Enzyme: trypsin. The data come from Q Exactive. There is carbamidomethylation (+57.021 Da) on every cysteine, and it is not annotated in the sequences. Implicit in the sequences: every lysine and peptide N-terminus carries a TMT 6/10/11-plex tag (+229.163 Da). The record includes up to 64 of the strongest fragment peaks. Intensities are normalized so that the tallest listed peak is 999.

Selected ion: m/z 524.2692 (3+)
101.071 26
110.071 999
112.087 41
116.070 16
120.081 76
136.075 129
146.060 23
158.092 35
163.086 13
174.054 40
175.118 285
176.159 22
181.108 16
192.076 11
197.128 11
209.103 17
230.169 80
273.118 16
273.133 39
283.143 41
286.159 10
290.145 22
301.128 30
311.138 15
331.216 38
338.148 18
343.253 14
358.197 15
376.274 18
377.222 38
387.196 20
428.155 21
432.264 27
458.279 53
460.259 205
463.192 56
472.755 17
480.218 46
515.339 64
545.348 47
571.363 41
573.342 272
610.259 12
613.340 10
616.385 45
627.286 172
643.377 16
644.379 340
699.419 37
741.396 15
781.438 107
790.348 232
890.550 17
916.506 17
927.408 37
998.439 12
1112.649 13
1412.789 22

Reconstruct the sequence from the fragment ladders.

For the precursor at m/z 524.2692 in charge state 3+, the neutral mass is 1569.786 Da.

From the C-terminus, the y series, with water plus one proton (19.018) as its origin:
y1 175.118: +156.100 = R
y2 290.145: +115.027 = D
y3 480.218: +190.073 = W(+3.99)
y4 627.286: +147.068 = F
y5 790.348: +163.062 = Y
y6 927.408: +137.060 = H
y7 998.439: +71.031 = A
Difference between MH+ and the last y ion: 572.35 = an unresolved gap

Stepping through the b ions from the N-terminus, beginning from a proton (1.007):
b1 331.216: +330.209 = T with the terminal +229.16
b2 460.259: +129.043 = E
b3 573.342: +113.083 = L/I
b4 644.379: +71.037 = A
b5 781.438: +137.059 = H

Calculated mass 1569.778 Da; matched peptide TELAHYFW(kyn)DR. The mass differences alone cannot distinguish L from I.

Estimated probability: 0.90
Interpreted peaks:
110.071: Imm-H
112.087: Imm-R-NH3
120.081: Imm-F
136.075: Imm-Y
158.092: y1-NH3
175.118: y1
181.108: AH-CO internal
209.103: AH internal
230.169: intact tag
273.118: y2-NH3
273.133: HY-CO internal
283.143: YF-CO internal
290.145: y2
301.128: HY internal
311.138: YF internal
331.216: b1
338.148: FW(kyn) internal
432.264: a2
460.259: b2
463.192: y3-NH3
472.755: b6(2+)
480.218: y3
545.348: a3
573.342: b3
610.259: y4-NH3
616.385: a4
627.286: y4
644.379: b4
781.438: b5
790.348: y5
927.408: y6
998.439: y7